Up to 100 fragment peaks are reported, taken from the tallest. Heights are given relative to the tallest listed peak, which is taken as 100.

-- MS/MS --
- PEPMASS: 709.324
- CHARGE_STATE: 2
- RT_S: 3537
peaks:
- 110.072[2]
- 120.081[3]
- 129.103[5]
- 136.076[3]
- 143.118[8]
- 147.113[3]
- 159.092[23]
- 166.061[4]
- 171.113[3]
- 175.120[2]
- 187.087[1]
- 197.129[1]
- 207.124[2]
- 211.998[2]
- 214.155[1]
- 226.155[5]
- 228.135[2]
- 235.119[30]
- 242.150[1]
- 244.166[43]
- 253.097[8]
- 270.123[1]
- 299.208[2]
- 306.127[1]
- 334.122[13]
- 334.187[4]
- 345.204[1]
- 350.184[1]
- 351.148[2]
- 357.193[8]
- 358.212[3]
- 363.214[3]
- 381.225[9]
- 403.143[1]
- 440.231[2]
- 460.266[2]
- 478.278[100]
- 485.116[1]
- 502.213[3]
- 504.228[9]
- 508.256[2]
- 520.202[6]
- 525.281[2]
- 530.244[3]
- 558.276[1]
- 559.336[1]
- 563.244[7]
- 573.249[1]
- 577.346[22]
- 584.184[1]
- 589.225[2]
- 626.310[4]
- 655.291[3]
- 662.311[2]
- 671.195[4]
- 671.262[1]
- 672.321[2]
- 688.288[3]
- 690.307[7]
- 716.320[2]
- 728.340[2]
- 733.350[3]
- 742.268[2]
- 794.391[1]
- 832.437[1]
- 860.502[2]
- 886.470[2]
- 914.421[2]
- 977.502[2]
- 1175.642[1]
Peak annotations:
147.113 → y1
244.166 → y2
381.225 → y3
478.278 → y4
577.346 → y5
728.340 → y6
914.421 → y7
171.113 → b2
357.193 → b3
504.228 → b4
690.307 → b5
129.103 → y1-H2O
226.155 → y2-H2O
363.214 → y3-H2O
460.266 → y4-H2O
440.231 → b4-CH4SO
626.310 → b5-CH4SO
143.118 → a2
662.311 → a5
197.129 → VP internal
207.124 → PH-CO internal
235.119 → PH internal
306.127 → WM[Oxidation]-CO internal
334.122 → WM[Oxidation] internal
334.187 → VPH internal
485.116 → M[Oxidation]WC[Trioxidation] internal
520.202 → WM[Oxidation]W internal
584.184 → M[Oxidation]WC[Trioxidation]V internal
671.195 → WM[Oxidation]WC[Trioxidation] internal
110.072 → H immonium
159.092 → W immonium
Match: GIWM[Oxidation]WC[Trioxidation]VPHPK [90%]
Molecular formula: C65H92N16O16S2; Calculated monoisotopic mass: 1416.6319 Da; Matched intensity: 79%; Cleavages seen: 9 of 10; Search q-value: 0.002; Neutral mass: 1416.633 Da

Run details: Sample: Mus musculus. Experimental condition: strain: T. gondii ME49 expressing GFP and luciferase; material: bone marrow-derived dendritic cells; treatment: Toxoplasma gondii infection; time: 2 h post-infection. Proteolysis was carried out with trypsin. MS instrument: Q Exactive HF | fragmentation: HCD.